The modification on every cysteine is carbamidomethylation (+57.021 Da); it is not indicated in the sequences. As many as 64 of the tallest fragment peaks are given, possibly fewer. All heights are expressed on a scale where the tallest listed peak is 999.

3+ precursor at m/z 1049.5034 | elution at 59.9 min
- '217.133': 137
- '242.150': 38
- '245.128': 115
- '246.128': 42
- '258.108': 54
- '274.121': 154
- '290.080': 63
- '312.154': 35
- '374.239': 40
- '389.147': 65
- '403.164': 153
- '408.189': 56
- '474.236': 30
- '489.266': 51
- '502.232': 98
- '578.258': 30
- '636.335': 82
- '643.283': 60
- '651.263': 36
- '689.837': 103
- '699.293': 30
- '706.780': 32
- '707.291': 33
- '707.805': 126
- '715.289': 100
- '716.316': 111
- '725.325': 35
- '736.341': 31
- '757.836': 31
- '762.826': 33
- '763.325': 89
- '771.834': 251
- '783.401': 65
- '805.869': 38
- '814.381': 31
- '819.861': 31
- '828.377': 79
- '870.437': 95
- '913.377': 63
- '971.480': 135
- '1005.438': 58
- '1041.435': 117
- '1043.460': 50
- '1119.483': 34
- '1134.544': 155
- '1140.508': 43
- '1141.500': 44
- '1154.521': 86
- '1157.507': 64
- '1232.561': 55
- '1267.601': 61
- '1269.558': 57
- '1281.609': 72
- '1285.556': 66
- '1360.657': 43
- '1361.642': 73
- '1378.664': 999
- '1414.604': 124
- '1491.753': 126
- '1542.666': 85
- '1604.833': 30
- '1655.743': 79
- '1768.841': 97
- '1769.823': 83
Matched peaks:
y(3) +NLK	374.239
y(4) +D	489.266
y(5) +F	636.335
y(6) +F	783.401
y(7) +S	870.437
y(8) +T	971.480
y(9) +Y	1134.544
y(10) +F	1281.609
y(11) +P	1378.664
y(11)^2	689.837
y(12) +I	1491.753
y(13) +I	1604.833
b(2) +IC	274.121
b(3) +E	403.164
b(4) +V	502.232
b(6) +PH	736.341
b(9) +GSY	1043.460
b(10) +N	1157.507
b(11) +Q	1285.556
b(11)^2	643.283
b(12) +E	1414.604
b(12)^2	707.805
b(13) +Q	1542.666
b(13)^2	771.834
b(14) +I	1655.743
b(14)^2	828.377
b(15) +I	1768.841
y(11)-18	1360.657
y(11)-17	1361.642
b(12)-17^2	699.293
b(13)-18^2	762.826
b(13)-17^2	763.325
b(14)-17^2	819.861
a(2)	246.128
a(4)	474.236
internal-PF-28	217.133
internal-QI	242.150
internal-PF	245.128
internal-QE	258.108
internal-CE	290.080
internal-CEV	389.147
internal-PFY	408.189
Best match: ICEVPHGSYNQEQIIPFYTSFFDNLK (99%)
Modified residues: only the fixed ones; Elemental formula: C145H208N34O43S; Calculated monoisotopic mass: 3145.4855 Da; Error: +0.9 ppm; Bonds covered: 19 of 25; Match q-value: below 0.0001; Neutral mass: 3145.488 Da; Order not fixed by the main ion series: I1-C2, P5-H6, G7-Y9, N24-K26

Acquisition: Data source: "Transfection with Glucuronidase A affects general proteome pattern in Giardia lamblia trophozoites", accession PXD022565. The biological material was derived from Giardia duodenalis assemblage B. The study tests how stable transfection with a plasmid expressing a foreign gene (E. coli glucuronidase A, GusA, with a puromycin resistance marker) changes the whole proteome of Giardia lamblia WBC6 trophozoites. Untransfected and GusA-transfected trophozoites were compared by label-free shotgun proteomics with three biological replicates each and three repeat injections. Trophozoite pellets lysed in 8 M urea, reduced, alkylated, acetone precipitated, trypsin digested; 500 ng injected in triplicate on EASY-nLC 1000 C18 60 min gradient, Q Exactive HF, top-15 data-dependent acquisition. Sample conditions: strain: WBC6; material: trophozoites; genotype: wild type (untransfected); medium: modified TYI-S-33. The peptides come from proteins digested with trypsin. Precursors were fragmented using HCD; instrument: Q Exactive HF.